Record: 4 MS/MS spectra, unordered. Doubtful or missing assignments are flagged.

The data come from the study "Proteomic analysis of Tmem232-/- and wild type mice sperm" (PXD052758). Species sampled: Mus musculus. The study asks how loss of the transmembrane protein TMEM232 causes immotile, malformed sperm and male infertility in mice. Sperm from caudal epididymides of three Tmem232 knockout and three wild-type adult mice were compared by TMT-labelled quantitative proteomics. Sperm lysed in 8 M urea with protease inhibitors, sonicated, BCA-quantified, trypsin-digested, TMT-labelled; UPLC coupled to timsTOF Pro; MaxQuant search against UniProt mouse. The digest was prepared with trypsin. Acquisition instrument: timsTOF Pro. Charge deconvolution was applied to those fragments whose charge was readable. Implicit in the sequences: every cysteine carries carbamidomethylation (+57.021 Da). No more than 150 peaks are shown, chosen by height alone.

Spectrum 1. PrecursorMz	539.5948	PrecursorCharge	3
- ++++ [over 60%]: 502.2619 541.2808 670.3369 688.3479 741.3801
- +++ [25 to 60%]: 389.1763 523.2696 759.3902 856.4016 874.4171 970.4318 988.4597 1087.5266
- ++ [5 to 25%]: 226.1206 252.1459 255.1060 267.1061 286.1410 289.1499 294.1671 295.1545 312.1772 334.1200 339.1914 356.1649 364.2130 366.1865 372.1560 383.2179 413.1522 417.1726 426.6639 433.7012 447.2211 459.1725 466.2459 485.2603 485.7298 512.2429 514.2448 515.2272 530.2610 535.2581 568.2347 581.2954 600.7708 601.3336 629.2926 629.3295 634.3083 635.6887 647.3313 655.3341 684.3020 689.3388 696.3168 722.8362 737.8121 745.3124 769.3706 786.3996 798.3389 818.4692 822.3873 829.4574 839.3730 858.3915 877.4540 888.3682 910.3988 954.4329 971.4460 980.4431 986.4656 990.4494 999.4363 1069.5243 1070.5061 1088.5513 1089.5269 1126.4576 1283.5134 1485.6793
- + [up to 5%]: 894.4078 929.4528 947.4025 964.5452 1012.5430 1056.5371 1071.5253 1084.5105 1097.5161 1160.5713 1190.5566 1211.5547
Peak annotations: none
Putative peptide: unknown

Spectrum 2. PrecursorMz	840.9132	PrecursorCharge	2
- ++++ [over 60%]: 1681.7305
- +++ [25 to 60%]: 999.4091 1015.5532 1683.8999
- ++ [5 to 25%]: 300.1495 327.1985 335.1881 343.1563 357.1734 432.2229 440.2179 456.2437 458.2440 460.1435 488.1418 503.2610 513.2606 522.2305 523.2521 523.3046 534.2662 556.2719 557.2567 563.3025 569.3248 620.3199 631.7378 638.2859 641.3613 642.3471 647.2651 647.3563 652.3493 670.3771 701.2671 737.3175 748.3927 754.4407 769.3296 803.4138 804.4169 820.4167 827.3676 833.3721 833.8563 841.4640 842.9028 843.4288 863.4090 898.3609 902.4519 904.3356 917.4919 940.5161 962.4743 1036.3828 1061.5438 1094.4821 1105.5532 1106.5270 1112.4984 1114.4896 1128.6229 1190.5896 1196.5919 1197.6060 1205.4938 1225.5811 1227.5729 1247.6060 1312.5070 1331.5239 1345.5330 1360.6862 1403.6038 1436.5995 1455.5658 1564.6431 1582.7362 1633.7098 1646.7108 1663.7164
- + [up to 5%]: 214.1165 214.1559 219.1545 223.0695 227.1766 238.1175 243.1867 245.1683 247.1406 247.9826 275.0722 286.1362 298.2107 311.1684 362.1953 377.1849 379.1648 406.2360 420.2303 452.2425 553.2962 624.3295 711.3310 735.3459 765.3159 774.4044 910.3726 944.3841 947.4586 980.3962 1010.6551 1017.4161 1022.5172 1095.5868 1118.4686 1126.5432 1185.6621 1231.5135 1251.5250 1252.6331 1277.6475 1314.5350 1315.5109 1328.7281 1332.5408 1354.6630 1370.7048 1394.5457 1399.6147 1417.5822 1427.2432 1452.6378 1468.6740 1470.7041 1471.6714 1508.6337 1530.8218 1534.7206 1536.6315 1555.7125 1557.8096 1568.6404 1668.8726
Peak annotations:
y3 +STK	335.1881
y5 +GM	523.2521
y6 +D	638.2859
y7 +M	769.3296
y8 +E	898.3609
y9 +T	999.4091
y10 +L	1112.4984
y11 +I	1225.5811
y13 +N(deam)Q	1468.6740
b4	456.2437
b5 +I	569.3248
b14	1534.7206
y10-H2O	1094.4821
Putative peptide: VIN(deam)QILTEMDGMSTK
Chance of being right: 60%
Competing matches: VINQ(deam)ILTEMDGMSTK 40%
The doubt is over which residue is modified.

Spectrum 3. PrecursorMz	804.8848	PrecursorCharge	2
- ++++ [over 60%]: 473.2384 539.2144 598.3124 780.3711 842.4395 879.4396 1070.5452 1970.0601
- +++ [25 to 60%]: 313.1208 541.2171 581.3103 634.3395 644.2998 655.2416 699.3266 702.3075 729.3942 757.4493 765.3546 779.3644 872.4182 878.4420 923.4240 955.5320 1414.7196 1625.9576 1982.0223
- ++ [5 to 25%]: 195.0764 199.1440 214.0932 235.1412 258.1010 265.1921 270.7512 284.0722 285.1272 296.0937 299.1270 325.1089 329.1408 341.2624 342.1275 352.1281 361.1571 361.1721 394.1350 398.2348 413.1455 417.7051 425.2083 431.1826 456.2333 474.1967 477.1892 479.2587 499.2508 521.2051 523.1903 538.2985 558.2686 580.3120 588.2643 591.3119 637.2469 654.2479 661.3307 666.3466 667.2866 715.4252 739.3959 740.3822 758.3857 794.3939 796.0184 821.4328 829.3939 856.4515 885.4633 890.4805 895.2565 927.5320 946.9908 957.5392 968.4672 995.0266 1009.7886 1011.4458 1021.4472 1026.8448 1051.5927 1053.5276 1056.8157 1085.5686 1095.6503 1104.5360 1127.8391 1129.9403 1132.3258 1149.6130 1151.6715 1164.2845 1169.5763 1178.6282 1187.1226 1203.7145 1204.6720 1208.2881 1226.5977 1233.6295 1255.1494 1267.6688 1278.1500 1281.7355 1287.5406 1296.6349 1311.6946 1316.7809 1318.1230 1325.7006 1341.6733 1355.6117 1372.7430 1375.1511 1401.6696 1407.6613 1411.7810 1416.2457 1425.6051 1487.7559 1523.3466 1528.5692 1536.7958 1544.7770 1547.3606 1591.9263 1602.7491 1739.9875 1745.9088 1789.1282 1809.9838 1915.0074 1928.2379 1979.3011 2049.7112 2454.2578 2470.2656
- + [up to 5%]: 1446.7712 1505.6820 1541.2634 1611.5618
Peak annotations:
y2 +YM	313.1208
y4 +PE	539.2144
y5 +D	654.2479
y8 +PFI	1011.4458
b2 +VV	199.1440
b6	598.3124
b8 +PF	842.4395
b9 +I	955.5320
b10 +D	1070.5452
b12 +PE	1296.6349
y4-H2O	521.2051
b6-H2O	580.3120
b10-NH3	1053.5276
a9	927.5320
Putative peptide: VVAVNDPFIDPEYM
Chance of being right: 80%
Competing matches: other 20%

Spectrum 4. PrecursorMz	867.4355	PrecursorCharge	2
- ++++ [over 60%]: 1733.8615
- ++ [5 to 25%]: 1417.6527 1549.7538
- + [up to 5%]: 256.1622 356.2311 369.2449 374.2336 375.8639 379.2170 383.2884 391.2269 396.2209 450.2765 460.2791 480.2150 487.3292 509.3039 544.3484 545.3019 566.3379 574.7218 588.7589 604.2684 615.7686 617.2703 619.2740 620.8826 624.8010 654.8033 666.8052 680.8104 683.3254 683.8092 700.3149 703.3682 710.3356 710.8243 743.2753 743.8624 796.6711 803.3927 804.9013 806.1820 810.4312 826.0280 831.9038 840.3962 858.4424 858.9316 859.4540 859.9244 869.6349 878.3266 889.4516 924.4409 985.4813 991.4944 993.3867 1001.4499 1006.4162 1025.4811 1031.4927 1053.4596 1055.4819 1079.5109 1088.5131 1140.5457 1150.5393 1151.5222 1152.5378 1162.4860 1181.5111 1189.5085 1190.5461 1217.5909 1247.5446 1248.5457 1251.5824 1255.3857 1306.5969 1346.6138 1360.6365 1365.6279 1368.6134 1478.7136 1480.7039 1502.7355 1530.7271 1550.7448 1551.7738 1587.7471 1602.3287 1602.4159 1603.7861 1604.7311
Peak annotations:
y4	374.2336
y5 +I	487.3292
y6 +G	544.3484
y9 +GE(na)H	889.4516
y11 +CT	1150.5393
y12 +T	1251.5824
y13++ +G	654.8033
y14 +G	1365.6279
y14++	683.3254
y15 +L	1478.7136
y16 +A	1549.7538
y17++ +L	831.9038
b3 +ALA	256.1622
b4 +L	369.2449
b11	1053.4596
b12 +H	1190.5461
b13 +G	1247.5446
b14 +I	1360.6365
b14++	680.8104
b15 +G	1417.6527
b16 +L	1530.7271
b17 +G	1587.7471
y4-H2O	356.2311
b7-H2O	566.3379
b15-H2O++	700.3149
a16	1502.7355
precursor-H2O++	858.4424
precursor-NH3++	858.9316
precursor	1733.8615
b13 13C	1248.5457
y16 13C	1550.7448
Putative peptide: ALALGGTCTGEHGIGLGK + a sodium ion in place of a proton (+21.982 Da) (site open)
Chance of being right: 90%